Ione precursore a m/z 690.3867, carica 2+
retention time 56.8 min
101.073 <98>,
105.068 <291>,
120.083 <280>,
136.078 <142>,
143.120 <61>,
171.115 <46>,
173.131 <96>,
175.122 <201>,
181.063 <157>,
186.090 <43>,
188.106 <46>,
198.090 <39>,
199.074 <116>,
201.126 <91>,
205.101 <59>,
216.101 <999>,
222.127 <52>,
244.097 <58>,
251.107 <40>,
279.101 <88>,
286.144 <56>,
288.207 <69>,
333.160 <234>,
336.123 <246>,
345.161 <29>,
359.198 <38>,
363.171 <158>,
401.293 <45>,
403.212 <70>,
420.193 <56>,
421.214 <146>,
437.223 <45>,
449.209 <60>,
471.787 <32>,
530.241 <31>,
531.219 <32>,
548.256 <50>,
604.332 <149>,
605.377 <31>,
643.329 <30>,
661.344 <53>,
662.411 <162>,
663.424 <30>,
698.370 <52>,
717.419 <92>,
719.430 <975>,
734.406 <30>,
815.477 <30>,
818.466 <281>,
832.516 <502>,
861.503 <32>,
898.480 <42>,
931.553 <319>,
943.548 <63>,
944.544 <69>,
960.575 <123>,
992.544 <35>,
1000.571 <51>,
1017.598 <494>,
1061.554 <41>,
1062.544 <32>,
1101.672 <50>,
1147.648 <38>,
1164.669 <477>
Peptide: SQFGQLGGGFLLR
How sure: secure
Alternatives: none in contention
Modifications: none; Mass error: +16.7 ppm; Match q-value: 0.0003
Explained peaks:
101.073 <98> <immonium Q>,
105.068 <291> <?>,
120.083 <280> <immonium F>,
136.078 <142> <?>,
143.120 <61> <internal LG-CO>,
171.115 <46> <internal LG>,
173.131 <96> <?>,
175.122 <201> <y1>,
181.063 <157> <?>,
186.090 <43> <internal GQ>,
188.106 <46> <a2>,
198.090 <39> <b2-H2O>,
199.074 <116> <b2-NH3>,
201.126 <91> <?>,
205.101 <59> <internal FG>,
216.101 <999> <b2>,
222.127 <52> <?>,
244.097 <58> <?>,
251.107 <40> <?>,
279.101 <88> <?>,
286.144 <56> <?>,
288.207 <69> <y2>,
333.160 <234> <internal QFG>,
336.123 <246> <?>,
345.161 <29> <b3-H2O>,
359.198 <38> <?>,
363.171 <158> <b3>,
401.293 <45> <y3>,
403.212 <70> <?>,
420.193 <56> <b4>,
421.214 <146> <?>,
437.223 <45> <?>,
449.209 <60> <?>,
471.787 <32> <?>,
530.241 <31> <b5-H2O>,
531.219 <32> <?>,
548.256 <50> <b5>,
604.332 <149> <?>,
605.377 <31> <?>,
643.329 <30> <b6-H2O>,
661.344 <53> <b6>,
662.411 <162> <y6>,
663.424 <30> <?>,
698.370 <52> <?>,
717.419 <92> <?>,
719.430 <975> <y7>,
734.406 <30> <?>,
815.477 <30> <?>,
818.466 <281> <?>,
832.516 <502> <y8>,
861.503 <32> <?>,
898.480 <42> <?>,
931.553 <319> <?>,
943.548 <63> <y9-NH3>,
944.544 <69> <y9-NH3 isotope>,
960.575 <123> <y9>,
992.544 <35> <?>,
1000.571 <51> <y10-NH3>,
1017.598 <494> <y10>,
1061.554 <41> <?>,
1062.544 <32> <?>,
1101.672 <50> <?>,
1147.648 <38> <y11-NH3>,
1164.669 <477> <y11>

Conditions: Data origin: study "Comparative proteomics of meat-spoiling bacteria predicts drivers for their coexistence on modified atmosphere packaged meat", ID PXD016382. Experimental condition: material: bacterial cells; medium: meat simulation medium; time: exponential growth phase. Protein cleavage by trypsin. Fragmentation: HCD; instrument: Q Exactive HF-X.